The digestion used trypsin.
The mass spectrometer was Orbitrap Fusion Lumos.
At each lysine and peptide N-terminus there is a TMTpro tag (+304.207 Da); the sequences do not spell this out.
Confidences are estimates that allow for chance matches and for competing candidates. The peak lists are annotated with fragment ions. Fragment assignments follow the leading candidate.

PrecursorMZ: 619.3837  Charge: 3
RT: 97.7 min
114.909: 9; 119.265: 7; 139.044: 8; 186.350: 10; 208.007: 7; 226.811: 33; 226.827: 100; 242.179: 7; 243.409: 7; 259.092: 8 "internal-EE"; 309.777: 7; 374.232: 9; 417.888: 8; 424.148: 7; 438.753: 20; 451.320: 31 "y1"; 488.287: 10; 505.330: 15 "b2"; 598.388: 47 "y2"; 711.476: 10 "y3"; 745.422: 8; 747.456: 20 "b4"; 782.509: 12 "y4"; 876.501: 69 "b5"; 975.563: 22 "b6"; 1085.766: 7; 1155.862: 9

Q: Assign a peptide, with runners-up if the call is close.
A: TVLEEVVAIFK (prob. 0.99)

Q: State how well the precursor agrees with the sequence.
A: The calculated m/z equals 619.3845; accordingly, the error equals -1.2 ppm.

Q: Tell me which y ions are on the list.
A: y1, y2, y3 and y4.